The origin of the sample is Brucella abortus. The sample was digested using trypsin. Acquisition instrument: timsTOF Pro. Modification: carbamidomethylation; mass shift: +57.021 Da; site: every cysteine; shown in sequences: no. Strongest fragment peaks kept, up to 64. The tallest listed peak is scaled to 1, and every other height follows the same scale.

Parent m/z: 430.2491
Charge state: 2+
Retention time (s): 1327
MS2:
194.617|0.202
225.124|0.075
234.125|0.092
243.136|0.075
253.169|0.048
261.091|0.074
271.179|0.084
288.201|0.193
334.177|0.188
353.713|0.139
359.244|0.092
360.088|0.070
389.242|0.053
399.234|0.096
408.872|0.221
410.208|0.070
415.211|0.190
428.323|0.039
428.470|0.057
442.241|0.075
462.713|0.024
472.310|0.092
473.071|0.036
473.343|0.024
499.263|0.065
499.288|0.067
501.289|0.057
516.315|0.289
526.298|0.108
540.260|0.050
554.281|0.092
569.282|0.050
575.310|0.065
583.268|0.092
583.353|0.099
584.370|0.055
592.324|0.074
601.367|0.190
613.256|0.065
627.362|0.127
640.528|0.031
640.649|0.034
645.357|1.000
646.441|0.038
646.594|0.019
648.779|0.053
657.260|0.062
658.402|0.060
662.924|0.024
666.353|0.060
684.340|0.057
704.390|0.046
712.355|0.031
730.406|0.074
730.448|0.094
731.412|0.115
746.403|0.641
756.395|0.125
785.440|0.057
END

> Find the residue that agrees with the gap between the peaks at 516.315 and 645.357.
Delta = 129.042; match: glutamate (E) (residue mass 129.043).

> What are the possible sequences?
LTEVELR (confidence 0.95)

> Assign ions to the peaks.
y2-NH3 (271.179); y2 (288.201); y3-H2O (399.234); y4-NH3 (499.288); y4 (516.315); b5-H2O (554.281); y5 (645.357); y6 (746.403)

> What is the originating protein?
Transcriptional regulator, MerR family (BruAb1_1992, Q57AP0), residues 91 to 97.

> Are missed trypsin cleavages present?
None present.